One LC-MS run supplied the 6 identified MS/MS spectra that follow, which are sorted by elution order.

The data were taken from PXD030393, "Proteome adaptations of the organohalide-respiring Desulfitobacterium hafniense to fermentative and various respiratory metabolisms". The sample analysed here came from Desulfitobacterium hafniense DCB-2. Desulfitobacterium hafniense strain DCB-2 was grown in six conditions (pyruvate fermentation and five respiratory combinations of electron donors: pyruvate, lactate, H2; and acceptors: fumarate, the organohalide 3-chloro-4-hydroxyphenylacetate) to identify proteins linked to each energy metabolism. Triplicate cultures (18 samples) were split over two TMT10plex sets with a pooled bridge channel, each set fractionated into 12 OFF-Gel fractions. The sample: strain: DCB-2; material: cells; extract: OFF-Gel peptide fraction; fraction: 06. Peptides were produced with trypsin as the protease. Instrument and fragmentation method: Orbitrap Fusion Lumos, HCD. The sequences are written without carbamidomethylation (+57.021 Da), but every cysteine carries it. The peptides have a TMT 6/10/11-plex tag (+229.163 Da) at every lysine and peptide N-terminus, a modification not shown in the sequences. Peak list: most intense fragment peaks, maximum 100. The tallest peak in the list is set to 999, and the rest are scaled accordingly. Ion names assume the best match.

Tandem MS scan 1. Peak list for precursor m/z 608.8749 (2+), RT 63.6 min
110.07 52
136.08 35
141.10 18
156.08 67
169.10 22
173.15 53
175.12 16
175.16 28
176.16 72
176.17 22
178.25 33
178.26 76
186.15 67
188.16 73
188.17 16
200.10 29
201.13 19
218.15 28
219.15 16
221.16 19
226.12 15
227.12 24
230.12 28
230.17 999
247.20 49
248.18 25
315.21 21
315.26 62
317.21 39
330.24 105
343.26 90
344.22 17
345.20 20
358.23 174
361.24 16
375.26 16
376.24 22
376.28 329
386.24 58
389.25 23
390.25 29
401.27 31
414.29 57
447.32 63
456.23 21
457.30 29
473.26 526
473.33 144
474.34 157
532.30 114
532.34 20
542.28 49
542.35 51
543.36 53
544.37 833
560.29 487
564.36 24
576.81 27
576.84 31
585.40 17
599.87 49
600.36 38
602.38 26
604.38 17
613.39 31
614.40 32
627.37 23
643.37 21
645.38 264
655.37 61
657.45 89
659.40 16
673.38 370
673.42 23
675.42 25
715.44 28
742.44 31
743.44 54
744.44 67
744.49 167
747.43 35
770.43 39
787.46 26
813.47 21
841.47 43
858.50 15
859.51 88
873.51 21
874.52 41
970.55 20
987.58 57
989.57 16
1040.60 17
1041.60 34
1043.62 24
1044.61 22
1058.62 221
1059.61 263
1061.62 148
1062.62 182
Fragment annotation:
y1 +K 376.28
y2 +A 447.32
y3 +P 544.37
y4 +L 657.45
y5 +S 744.49
y6 +D 859.51
b1 +Q 358.23
b2 +D 473.26
b3 +S 560.29
b4 +L 673.38
b5 +P 770.43
b6 +A 841.47
b2-NH3 456.23
b3-H2O 542.28
b4-H2O 655.37
a1 330.24
a3 532.30
a4 645.38
a5 742.44
a6 813.47
parent-H2O²⁺ 599.87
parent-NH3²⁺ 600.36
internal PA-CO 141.10
internal PA 169.10
internal SL 201.13
cleaved tag 230.17
Peptide: QDSLPAK - very strong, 99%
Precursor mass error: +10.2 ppm; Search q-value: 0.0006; Source protein: DUF2812 domain-containing protein (Dhaf_1679, B8FPR1); Protein positions: 361-367; Organism: Desulfitobacterium hafniense; Neutral mass: 1215.735 Da

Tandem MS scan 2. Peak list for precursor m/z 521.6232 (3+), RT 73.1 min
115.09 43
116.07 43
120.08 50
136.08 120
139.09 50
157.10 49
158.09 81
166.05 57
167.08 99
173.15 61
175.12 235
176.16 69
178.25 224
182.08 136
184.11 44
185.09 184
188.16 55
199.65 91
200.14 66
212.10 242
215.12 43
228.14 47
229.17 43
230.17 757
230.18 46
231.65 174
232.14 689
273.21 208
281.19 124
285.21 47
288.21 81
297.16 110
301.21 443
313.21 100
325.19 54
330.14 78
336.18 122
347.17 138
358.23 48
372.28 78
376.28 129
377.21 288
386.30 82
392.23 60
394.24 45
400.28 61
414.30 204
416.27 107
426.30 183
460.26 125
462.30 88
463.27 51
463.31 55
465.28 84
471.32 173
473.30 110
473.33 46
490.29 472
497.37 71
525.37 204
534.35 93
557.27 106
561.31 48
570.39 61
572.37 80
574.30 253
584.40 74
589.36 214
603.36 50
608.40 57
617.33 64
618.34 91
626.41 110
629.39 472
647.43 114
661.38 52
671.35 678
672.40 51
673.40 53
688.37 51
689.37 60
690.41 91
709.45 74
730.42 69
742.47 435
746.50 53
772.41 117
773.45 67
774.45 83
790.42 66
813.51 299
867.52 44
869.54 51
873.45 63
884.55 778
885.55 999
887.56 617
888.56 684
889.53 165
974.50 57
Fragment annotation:
y1 +R 175.12
y2 +G 232.14
y3 +D 347.17
y4 +I 460.26
y5 +N 574.30
y6 +P 671.35
y6²⁺ 336.18
y7 +T 772.41
y8 +T 873.45
y9 +T 974.50
b1 +M[+15.9949] 377.21
b2 +I 490.29
b3 +V 589.36
b4 +T 690.41
y1-NH3 158.09
y2-NH3 215.12
y3-NH3 330.14
y5-NH3 557.27
b2-CH4SO 426.30
b3-CH4SO 525.37
b4-CH4SO 626.41
b4-H2O 672.40
b5-H2O 773.45
a2 462.30
internal PNI 325.19
cleaved tag 230.17
Peptide: M[+15.9949]IVTTTPNIDGR - very strong, 99%
Precursor mass error: +9.0 ppm; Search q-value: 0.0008; Source protein: UPF0145 protein Dhaf_3855 (Dhaf_3855, B8FS83); Protein positions: 1-12; Organism: Desulfitobacterium hafniense; Neutral mass: 1561.848 Da

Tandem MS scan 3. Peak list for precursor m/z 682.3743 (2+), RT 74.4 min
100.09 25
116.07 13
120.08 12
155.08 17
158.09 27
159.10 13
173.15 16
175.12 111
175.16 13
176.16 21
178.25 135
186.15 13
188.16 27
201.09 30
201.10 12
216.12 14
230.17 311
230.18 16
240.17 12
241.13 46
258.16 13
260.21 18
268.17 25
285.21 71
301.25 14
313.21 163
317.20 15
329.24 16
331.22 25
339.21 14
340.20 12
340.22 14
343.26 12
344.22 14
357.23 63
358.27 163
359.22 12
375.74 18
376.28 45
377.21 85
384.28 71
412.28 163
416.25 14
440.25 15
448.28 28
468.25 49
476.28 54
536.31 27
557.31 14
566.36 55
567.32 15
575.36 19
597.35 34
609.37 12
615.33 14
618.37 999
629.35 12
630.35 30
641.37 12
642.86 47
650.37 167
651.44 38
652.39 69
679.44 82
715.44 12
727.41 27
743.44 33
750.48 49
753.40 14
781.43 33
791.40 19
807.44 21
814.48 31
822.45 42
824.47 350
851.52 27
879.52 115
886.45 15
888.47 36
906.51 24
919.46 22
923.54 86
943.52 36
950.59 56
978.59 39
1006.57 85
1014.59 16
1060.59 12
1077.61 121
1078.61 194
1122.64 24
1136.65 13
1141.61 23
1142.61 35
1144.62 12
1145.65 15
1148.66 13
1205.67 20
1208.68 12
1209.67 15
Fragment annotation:
y1 +R 175.12
y8 888.47
b1 +M[+15.9949] 377.21
b2 +V 476.28
b4 +PG 630.35
b5 +I 743.44
b6 +A 814.48
b7 +E 943.52
y1-NH3 158.09
y2-CH4SO 258.16
y3-CH4SO 357.23
y5-CH4SO 557.31
y7-CH4SO 727.41
y8-CH4SO 824.47
y9-CH4SO 923.54
b2-CH4SO 412.28
b4-CH4SO 566.36
b5-CH4SO 679.44
b6-CH4SO 750.48
b7-CH4SO 879.52
b8-CH4SO 978.59
a2 448.28
a5 715.44
parent-CH4SO²⁺ 650.37
cleaved tag 230.17
Peptide: M[+15.9949]VPGIAEVM[+15.9949]R - strong, 90%
Precursor mass error: +10.1 ppm; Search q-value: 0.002; Source protein: Molybdenum cofactor synthesis domain protein (Dhaf_1403, B8FNT4); Protein positions: 91-100; Organism: Desulfitobacterium hafniense; Neutral mass: 1362.734 Da

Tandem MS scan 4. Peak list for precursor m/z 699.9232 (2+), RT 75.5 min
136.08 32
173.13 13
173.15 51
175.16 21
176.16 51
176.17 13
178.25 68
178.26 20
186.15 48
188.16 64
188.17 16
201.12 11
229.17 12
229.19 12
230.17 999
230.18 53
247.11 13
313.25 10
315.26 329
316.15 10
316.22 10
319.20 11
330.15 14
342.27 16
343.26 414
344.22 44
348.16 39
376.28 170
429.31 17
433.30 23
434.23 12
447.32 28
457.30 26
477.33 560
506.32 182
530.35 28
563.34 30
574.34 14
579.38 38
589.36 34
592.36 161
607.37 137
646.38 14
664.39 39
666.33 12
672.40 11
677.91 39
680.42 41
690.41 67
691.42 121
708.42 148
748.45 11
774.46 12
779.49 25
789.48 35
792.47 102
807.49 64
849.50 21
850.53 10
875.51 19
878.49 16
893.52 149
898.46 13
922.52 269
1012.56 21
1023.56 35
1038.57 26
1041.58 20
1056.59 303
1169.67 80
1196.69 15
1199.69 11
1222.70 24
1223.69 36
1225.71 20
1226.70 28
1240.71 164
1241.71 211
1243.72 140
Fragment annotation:
y1 +K 376.28
y2 +T 477.33
y3 +D 592.36
y4 +V 691.42
y5 +T 792.47
y6 +T 893.52
y7 +Y 1056.59
b1 +I 343.26
b2 +Y 506.32
b3 +T 607.37
b4 +T 708.42
b5 +V 807.49
b6 +D 922.52
b7 +T 1023.56
y3-H2O 574.34
y5-H2O 774.46
y6-H2O 875.51
y7-H2O 1038.57
b3-H2O 589.36
b4-H2O 690.41
b5-H2O 789.48
a1 315.26
a3 579.38
a4 680.42
a5 779.49
internal TV-CO 173.13
internal TV 201.12
internal TVD 316.15
imm. Y 136.08
cleaved tag 230.17
Peptide: IYTTVDTK - very strong, 99%
Precursor mass error: +10.5 ppm; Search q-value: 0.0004; Source protein: Penicillin-binding protein 1A (Dhaf_0235, B8G0N4); Protein positions: 323-330; Organism: Desulfitobacterium hafniense; Neutral mass: 1397.832 Da

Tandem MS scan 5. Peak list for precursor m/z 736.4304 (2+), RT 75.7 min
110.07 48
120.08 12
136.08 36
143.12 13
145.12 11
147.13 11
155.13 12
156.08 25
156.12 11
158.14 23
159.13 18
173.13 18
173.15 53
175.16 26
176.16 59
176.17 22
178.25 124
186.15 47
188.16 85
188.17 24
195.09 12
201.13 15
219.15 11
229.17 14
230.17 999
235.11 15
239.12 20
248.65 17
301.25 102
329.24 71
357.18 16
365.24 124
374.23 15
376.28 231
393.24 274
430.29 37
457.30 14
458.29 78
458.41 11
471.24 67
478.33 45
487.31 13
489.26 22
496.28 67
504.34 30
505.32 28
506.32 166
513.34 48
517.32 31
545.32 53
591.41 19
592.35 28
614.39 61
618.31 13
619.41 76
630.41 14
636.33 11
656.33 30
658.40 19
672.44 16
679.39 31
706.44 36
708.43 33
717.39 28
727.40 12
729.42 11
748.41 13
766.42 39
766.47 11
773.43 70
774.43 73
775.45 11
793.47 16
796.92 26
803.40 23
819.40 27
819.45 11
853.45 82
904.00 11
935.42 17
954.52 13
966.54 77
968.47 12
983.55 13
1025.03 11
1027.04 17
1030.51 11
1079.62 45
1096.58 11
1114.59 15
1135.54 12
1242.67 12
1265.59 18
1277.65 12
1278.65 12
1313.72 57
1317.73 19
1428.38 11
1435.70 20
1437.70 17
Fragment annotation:
y1 +K 376.28
y2 +E 505.32
y3 +S 592.35
y4 +S 679.39
y5 +S 766.42
y6 +S 853.45
y7 +L 966.54
y8 +I 1079.62
b1 +Y 393.24
b2 +I 506.32
b3 +L 619.41
b4 +S 706.44
b5 +S 793.47
b8 +SSE 1096.58
y2-H2O 487.31
y5-H2O 748.41
b5-H2O 775.45
a1 365.24
a2 478.33
a3 591.41
imm. Y 136.08
cleaved tag 230.17
Peptide: YILSSSSEK - very strong, 99%
Precursor mass error: +8.6 ppm; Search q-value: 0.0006; Source protein: Uncharacterized protein (Dhaf_0742, B8FW20); Protein positions: 72-80; Organism: Desulfitobacterium hafniense; Neutral mass: 1470.846 Da

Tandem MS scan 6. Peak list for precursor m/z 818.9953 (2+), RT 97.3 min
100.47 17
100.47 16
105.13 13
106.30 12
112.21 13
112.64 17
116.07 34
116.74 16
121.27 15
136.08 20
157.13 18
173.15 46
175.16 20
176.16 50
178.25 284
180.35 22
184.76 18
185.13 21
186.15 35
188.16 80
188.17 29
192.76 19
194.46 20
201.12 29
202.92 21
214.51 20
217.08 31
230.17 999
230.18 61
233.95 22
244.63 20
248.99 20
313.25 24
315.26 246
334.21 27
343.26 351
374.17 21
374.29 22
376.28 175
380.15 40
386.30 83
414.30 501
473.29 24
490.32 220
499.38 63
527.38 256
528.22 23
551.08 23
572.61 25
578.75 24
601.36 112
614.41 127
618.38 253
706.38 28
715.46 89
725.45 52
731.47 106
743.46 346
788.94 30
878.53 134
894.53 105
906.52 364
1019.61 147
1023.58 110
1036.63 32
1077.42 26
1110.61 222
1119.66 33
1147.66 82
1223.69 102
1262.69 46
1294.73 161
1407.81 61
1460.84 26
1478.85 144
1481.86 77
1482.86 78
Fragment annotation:
y1 +K 376.28
y2 +N 490.32
y3 +Q 618.38
y4 +I 731.47
y5 +Y 894.53
y6 +E 1023.58
y7 +S 1110.61
y8 +I 1223.69
y9 +A 1294.73
b1 +L 343.26
b2 +A 414.30
b3 +I 527.38
b4 +S 614.41
b5 +E 743.46
b6 +Y 906.52
b7 +I 1019.61
b8 +Q 1147.66
y2-NH3 473.29
y3-NH3 601.36
b5-H2O 725.45
a1 315.26
a2 386.30
a3 499.38
a5 715.46
a6 878.53
a8 1119.66
internal AI-CO 157.13
internal AI 185.13
internal IS 201.12
internal SE 217.08
internal SEY 380.15
imm. Y 136.08
cleaved tag 230.17
Peptide: LAISEYIQNK - very strong, 99%
Precursor mass error: +9.7 ppm; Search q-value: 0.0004; Source protein: Coenzyme F420:L-glutamate ligase-like domain-containing protein (Dhaf_4913, B8G0H1); Protein positions: 336-345; Organism: Desulfitobacterium hafniense; Neutral mass: 1635.976 Da